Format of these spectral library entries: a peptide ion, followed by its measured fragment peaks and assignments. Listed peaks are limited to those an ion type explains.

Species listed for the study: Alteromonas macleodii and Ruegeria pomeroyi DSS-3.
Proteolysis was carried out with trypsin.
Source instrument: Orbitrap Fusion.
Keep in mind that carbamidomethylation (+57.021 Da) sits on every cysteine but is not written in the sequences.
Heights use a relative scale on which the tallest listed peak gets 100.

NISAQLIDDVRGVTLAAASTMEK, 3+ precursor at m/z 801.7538
(159.076, 4.5) (internal SA)
(183.112, 16.2) (internal IS-H2O)
(200.101, 6.2) (internal AQ)
(200.139, 100.0) (a2)
(201.123, 5.6) (internal IS)
(211.107, 4.6) (b2-NH3)
(228.134, 35.4) (b2)
(229.118, 4.4) (internal ID)
(233.095, 6.1) (internal TM)
(258.145, 8.9) (y2-H2O)
(261.091, 6.3) (internal ME)
(276.158, 6.9) (y2)
(287.135, 9.1) (internal SAQ)
(297.154, 8.0) (b3-H2O)
(315.165, 6.6) (b3)
(368.192, 4.6) (b4-H2O)
(400.220, 7.7) (internal ISAQ)
(407.199, 7.0) (y3)
(508.245, 6.3) (y4)
(595.273, 8.5) (y5)
(666.307, 6.5) (y6)
(717.392, 20.6) (y14 2+)
(737.342, 7.4) (y7)
(774.906, 7.7) (y15 2+)
(808.386, 7.2) (y8)
(832.418, 10.8) (y16 2+)
(888.960, 16.5) (y17 2+)
(945.507, 18.3) (y18 2+)
(1001.020, 6.3) (y19-NH3 2+)
(1009.531, 7.4) (y19 2+)
(1010.028, 10.0) (y19 2+ iso1)
(1045.055, 10.6) (y20 2+)
(1080.058, 5.5) (y21-NH3 2+)
(1088.566, 55.4) (y21 2+)
Conf.: 0.99

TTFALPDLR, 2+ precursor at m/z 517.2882
(157.133, 1.6) (internal AL-CO)
(158.091, 2.5) (y1-NH3)
(175.107, 21.8) (a2)
(175.119, 12.8) (y1)
(183.149, 1.6) (internal LP-CO)
(185.092, 15.2) (b2-H2O)
(185.127, 1.7) (internal AL)
(191.118, 7.4) (internal FA-CO)
(201.123, 2.6) (internal DL-CO)
(203.102, 17.6) (b2)
(211.144, 1.4) (internal LP)
(213.087, 4.3) (internal PD)
(219.112, 15.2) (internal FA)
(221.128, 7.6) (internal TF-CO)
(229.118, 2.2) (internal DL)
(231.113, 1.4) (internal TF-H2O)
(249.123, 5.0) (internal TF)
(250.645, 2.7) (y4 2+)
(271.176, 4.6) (y2-NH3)
(288.202, 100.0) (y2)
(302.149, 1.4) (internal TFA-H2O)
(307.187, 2.0) (y5 2+)
(320.160, 4.0) (internal TFA)
(326.170, 3.6) (internal LPD)
(332.160, 15.1) (b3-H2O)
(332.196, 1.9) (internal FAL)
(350.170, 5.8) (b3)
(386.203, 1.8) (y3-NH3)
(403.195, 1.7) (b4-H2O)
(403.232, 1.7) (y3)
(421.208, 4.9) (b4)
(483.256, 10.5) (y4-NH3)
(500.282, 43.7) (y4)
(596.342, 1.6) (y5-NH3)
(613.365, 23.2) (y5)
(684.402, 39.6) (y6)
(814.452, 1.5) (y7-NH3)
(831.471, 49.4) (y7)
(932.520, 1.6) (y8)
Conf.: 0.99